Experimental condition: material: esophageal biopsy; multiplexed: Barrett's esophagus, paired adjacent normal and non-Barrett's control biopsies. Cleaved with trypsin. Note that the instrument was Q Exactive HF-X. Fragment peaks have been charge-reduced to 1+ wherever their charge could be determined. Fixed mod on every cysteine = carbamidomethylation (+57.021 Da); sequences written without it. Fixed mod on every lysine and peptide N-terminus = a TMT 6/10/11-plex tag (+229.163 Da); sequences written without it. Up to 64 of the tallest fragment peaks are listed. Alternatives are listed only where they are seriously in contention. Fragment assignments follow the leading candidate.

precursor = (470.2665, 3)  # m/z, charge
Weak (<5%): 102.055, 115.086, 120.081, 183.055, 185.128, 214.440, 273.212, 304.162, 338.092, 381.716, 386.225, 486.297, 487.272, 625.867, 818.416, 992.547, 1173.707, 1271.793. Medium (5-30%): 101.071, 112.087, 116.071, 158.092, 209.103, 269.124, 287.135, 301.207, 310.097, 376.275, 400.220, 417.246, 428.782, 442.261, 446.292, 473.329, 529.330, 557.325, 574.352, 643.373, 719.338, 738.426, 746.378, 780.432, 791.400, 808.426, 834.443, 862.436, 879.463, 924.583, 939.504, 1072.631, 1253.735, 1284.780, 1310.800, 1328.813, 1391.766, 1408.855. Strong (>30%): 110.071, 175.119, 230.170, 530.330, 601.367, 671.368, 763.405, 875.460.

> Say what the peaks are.
* 175.119 = y1 +R
* 304.162 = y2 +E
* 417.246 = y3 +L
* 530.330 = y4 +L
* 601.367 = y5 +A
* 738.426 = y6 +H
* 301.207 = b1 +A
* 557.325 = b3 +QQ
* 671.368 = b4 +N
* 808.426 = b5 +H
* 879.463 = b6 +A
* 992.547 = b7 +L
* 158.092 = y1-NH3
* 287.135 = y2-NH3
* 400.220 = y3-NH3
* 791.400 = b5-NH3
* 862.436 = b6-NH3
* 273.212 = a1
* 529.330 = a3
* 643.373 = a4
* 780.432 = a5
* 185.128 = AL internal
* 209.103 = HA internal
* 101.071 = immonium Q
* 102.055 = immonium E
* 110.071 = immonium H
* 112.087 = immonium R-NH3
* 230.170 = intact tag

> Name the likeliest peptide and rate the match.
AQQNHALLER (prob. 0.99)

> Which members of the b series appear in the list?
b1, b3, b4, b5, b6 and b7.

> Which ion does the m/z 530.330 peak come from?
Ion: y4. m/z: 530.330. Corresponds to the last 4 residues (LLER), charge 1+.

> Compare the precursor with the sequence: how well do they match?
With a calculated m/z of 470.2668, the error comes to -0.6 ppm.